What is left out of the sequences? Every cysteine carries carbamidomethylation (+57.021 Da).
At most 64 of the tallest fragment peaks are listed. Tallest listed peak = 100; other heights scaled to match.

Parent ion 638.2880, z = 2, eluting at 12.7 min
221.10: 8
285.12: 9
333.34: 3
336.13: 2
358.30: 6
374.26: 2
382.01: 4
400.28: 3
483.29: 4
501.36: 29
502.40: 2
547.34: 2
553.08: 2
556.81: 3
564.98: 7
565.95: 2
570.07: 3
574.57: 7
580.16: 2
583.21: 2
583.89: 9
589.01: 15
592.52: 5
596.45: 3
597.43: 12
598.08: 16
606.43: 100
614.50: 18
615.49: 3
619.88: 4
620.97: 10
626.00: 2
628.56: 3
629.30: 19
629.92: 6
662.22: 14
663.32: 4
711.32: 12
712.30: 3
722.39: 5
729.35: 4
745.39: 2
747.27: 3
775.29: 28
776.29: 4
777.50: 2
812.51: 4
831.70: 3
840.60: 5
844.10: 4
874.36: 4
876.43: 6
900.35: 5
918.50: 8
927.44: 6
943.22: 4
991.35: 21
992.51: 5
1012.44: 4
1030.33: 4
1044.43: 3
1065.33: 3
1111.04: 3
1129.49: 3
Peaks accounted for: 285.12 = b2+, 333.34 = y3+, 400.28 = b3+, 483.29 = y5-H2O+, 501.36 = y5+, 502.40 = y5+ isotope, 596.45 = y6-H2O+, 597.43 = y6-NH3+, 614.50 = y6+, 615.49 = y6+ isotope, 629.30 = prec-H2O++, 662.22 = b5+, 663.32 = b5+ isotope, 711.32 = y7-H2O+, 712.30 = y7-H2O+ isotope, 729.35 = y7+, 747.27 = a6+, 775.29 = b6+, 776.29 = b6+ isotope, 876.43 = y8+, 991.35 = y9+, 992.51 = y9+ isotope, 1012.44 = b9-H2O+, 1030.33 = b9+, 1129.49 = b10+
Top hit: M(ox)HDM(ox)DIPASVK
Probability correct: 0.99
Competing matches: none found
Molecular formula: C52H86N14O19S2 | Mass error: -1.6 ppm | Matched intensity: 44% | Bond coverage: 8 of 10 | Order not fixed by the main ion series: M1-H2, P7-A8

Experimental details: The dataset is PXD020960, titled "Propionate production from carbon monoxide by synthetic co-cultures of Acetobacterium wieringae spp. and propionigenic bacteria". Organisms in this study: Acetobacterium wieringae and Anaerotignum neopropionicum DSM 3847. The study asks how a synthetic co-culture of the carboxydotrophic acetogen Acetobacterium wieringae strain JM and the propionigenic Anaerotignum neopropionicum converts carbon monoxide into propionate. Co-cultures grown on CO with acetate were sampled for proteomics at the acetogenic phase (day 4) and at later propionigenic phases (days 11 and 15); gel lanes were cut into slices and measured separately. Conditions of this sample: strain: Acetobacterium wieringae strain JM + Anaerotignum neopropionicum DSM 3847; material: cell pellet; treatment: carbon monoxide with 20 mM acetate; medium: basal medium with 1 mM formate, 0.1 g/L yeast extract, 20 mM acetate, CO/N2/CO2 (50:30:20) headspace; time: day 4; extract: SDS lysate, in-gel trypsin digest; fraction: gel slice 2. Digestion protease: trypsin. Note that the data were acquired on LTQ Orbitrap with CID fragmentation. Fragment m/z values are accurate only to about 0.5.